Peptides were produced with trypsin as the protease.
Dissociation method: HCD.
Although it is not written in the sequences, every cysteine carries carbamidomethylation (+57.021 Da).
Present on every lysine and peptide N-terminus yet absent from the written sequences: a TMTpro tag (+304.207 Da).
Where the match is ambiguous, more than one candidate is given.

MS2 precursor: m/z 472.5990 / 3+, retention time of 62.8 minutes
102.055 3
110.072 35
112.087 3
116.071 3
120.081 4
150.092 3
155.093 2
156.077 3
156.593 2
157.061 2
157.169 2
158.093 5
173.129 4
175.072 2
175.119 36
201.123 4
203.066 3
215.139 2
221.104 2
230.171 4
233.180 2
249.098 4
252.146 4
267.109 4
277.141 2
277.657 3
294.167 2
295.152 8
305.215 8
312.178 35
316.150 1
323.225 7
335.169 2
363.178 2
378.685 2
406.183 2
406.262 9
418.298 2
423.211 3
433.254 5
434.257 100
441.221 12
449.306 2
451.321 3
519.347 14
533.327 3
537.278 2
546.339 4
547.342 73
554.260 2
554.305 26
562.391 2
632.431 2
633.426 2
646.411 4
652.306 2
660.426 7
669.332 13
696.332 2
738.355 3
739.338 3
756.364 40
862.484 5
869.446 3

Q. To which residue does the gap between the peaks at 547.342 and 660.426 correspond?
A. Subtraction gives 113.084, which matches the residue mass of leucine or isoleucine (L/I) (113.084).

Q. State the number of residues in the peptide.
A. Peptide length = 9 residues.

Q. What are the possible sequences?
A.
#1 ELISDLEHR: 0.99

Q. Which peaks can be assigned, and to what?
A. Imm-E (102.055); Imm-H (110.072); Imm-R-NH3 (112.087); y2^2+ (156.593); y1-NH3 (158.093); int. IS-CO (173.129); int. SD-CO (175.072); y1 (175.119); int. IS (201.123); int. SD (203.066); int. EH-H2O (249.098); int. EH (267.109); y4^2+ (277.657); y2-H2O (294.167); y2-NH3 (295.152); cleaved tag (305.215); y2 (312.178); int. ISD (316.150); y5^2+ (335.169); y6^2+ (378.685); a1 (406.262); y3-H2O (423.211); b1 (434.257); y3 (441.221); a2 (519.347); y4-NH3 (537.278); b2 (547.342); y4 (554.305); a3 (632.431); y5-NH3 (652.306); b3 (660.426); y5 (669.332); y6-H2O (738.355); y6-NH3 (739.338); y6 (756.364); b5 (862.484); y7 (869.446)

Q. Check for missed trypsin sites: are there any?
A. It has none.

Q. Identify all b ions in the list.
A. b1, b2, b3 and b5.

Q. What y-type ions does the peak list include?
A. y1, y2, y3, y4, y5, y6 and y7.

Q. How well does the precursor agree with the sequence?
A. The error is +0.8 ppm relative to the theoretical m/z of 472.5986.